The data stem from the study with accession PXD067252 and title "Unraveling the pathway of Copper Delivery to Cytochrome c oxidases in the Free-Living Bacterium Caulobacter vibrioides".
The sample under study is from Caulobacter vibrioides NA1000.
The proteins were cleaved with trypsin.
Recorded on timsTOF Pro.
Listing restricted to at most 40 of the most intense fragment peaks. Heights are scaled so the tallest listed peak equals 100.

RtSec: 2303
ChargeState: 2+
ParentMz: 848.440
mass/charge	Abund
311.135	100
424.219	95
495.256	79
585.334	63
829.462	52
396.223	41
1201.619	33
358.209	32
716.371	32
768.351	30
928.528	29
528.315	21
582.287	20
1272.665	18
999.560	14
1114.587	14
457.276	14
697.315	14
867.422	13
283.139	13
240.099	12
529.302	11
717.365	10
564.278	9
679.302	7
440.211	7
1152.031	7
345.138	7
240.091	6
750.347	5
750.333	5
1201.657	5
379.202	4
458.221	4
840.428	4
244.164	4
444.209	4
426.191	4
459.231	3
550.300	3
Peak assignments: [(244.164, "y2 +PK"), (358.209, "y4 +GG"), (457.276, "y5 +V"), (528.315, "y6 +A"), (585.334, "y7 +G"), (716.371, "y8 +M"), (829.462, "y9 +L"), (928.528, "y10 +V"), (999.560, "y11 +A"), (1114.587, "y12 +D"), (1201.619, "y13 +S"), (1272.665, "y14 +A"), (240.099, "b2 +[Glu->pyro-Glu]-EQ"), (311.135, "b3 +A"), (424.219, "b4 +L"), (495.256, "b5 +A"), (582.287, "b6 +S"), (697.315, "b7 +D"), (768.351, "b8 +A"), (867.422, "b9 +V"), (564.278, "b6-H2O"), (679.302, "b7-H2O"), (750.347, "b8-H2O"), (283.139, "a3"), (396.223, "a4"), (345.138, "int. ASDA")]
Possible sequences:
1. [Glu->pyro-Glu]-EQALASDAVLMGAVGGPK | 0.35
2. [Glu->pyro-Glu]-EQAIASDAVLMGAVGGPK | 0.35
Neutral mass: 1694.865 Da